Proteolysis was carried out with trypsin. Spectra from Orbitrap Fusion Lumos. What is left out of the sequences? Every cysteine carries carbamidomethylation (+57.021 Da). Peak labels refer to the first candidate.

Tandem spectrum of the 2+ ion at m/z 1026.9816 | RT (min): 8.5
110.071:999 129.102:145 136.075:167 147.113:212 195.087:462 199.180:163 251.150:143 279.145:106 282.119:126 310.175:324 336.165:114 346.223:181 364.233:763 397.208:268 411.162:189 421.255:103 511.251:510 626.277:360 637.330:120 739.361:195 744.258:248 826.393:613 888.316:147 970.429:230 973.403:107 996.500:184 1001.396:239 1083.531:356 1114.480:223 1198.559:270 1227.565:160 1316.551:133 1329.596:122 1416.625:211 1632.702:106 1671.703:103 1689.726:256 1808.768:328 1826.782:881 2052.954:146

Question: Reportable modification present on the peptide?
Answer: Modifications to report: none.

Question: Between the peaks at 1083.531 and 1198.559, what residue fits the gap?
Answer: Gap: 115.028 | Match: aspartate (D) | Residue mass: 115.027

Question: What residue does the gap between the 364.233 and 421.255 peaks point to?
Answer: They sit 57.022 apart, and that matches glycine (G) (residue mass 57.021).

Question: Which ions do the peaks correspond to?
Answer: {"147.113": "y1", "310.175": "y2", "397.208": "y3", "511.251": "y4", "626.277": "y5", "739.361": "y6", "826.393": "y7", "996.500": "y9", "1083.531": "y10", "1198.559": "y11", "1329.596": "y12", "1416.625": "y13", "1632.702": "y15", "1689.726": "y16", "1826.782": "y17", "364.233": "b3", "421.255": "b4", "637.330": "b6", "970.429": "b9", "1114.480": "b11", "1227.565": "b12", "129.102": "y1-H2O", "1671.703": "y16-H2O", "1808.768": "y17-H2O", "346.223": "b3-H2O", "199.180": "a2", "2052.954": "precursor", "195.087": "internal-HG", "251.150": "internal-IH", "282.119": "internal-HGS", "411.162": "internal-HGSE", "110.071": "imm(H)", "136.075": "imm(Y)"}

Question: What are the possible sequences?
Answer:
#1 IIHGSESMDSGISLDNSYK [0.99]

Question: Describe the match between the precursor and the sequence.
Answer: Expected m/z 1026.9808; deviation +0.8 ppm.

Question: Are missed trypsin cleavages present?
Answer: None were missed.

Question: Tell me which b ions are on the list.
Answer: b3, b4, b6, b9, b11 and b12.